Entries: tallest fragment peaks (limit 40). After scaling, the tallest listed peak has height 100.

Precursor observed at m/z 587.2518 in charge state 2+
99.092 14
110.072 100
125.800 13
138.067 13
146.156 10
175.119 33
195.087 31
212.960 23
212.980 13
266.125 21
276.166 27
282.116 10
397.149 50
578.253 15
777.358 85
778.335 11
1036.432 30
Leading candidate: HGSDPSGMETR, 99%
Modifications: none
Error: +0.9 ppm
Share of listed intensity explained: 76%
Cleavages seen: 6 of 10
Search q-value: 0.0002
Organism: Bos taurus
Residues whose order the peaks leave open: P5-E9
Matched peaks:
110.072  immonium H
777.358  y7
397.149  b4
175.119  y1
195.087  b2
1036.432  y10
276.166  y2
578.253  prec-H2O++
282.116  b3

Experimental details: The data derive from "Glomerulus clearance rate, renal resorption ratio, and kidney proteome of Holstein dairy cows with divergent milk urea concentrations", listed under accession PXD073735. Sample: Bos taurus. Conditions of this sample: strain: German Holstein; material: kidney cortex and medulla; medium: total mixed ration, 15% crude protein. Protein digestion was performed with trypsin. Which instrument? Q Exactive HF.